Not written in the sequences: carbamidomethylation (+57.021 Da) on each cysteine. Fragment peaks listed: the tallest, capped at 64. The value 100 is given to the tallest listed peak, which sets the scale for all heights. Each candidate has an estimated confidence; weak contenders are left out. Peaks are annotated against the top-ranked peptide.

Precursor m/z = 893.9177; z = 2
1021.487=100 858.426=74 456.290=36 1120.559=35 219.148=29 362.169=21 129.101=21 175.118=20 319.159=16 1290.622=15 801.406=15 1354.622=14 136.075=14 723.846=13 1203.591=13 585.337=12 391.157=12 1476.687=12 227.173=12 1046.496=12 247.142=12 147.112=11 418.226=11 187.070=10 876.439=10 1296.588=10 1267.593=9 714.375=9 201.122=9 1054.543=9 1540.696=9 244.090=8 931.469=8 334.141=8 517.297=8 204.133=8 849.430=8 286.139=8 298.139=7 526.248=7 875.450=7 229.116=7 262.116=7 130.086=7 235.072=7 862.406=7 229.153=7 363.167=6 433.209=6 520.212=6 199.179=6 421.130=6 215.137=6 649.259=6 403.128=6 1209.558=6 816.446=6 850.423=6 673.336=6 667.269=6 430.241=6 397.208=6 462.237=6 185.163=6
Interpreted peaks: 175.12 y1; 456.29 y4; 585.34 y5; 714.38 y6; 801.41 y7; 858.43 y8; 1021.49 y9; 1120.56 y10; 1267.59 y11; 1354.62 y12; 1540.70 y14; 247.14 b2; 362.17 b3; 433.21 b4; 667.27 b6; 1203.59 y11-CH4SO; 1290.62 y12-CH4SO; 1476.69 y14-CH4SO; 649.26 b6-H2O; 219.15 a2; 187.07 internal DA; 235.07 internal SM[Oxidation]; 286.14 internal VDA; 334.14 internal SM[Oxidation]V; 136.08 imm Y
Peptide matches:
  FVDASM[Oxidation]VYGSEEPLAR, 99%
Calculated monoisotopic mass: 1785.8244 Da; Matched intensity: 60%; Protein's organism: Homo sapiens; Precursor neutral mass: 1785.821 Da; Peptide ends: one end was not made by the enzyme

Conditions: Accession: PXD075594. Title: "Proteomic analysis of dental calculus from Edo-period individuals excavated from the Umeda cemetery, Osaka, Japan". Sampled organism(s): Homo sapiens. Sample conditions: material: dental calculus (archaeological). The protein sample was treated with trypsin for digestion. Recorded with HCD fragmentation (instrument: Q Exactive Plus).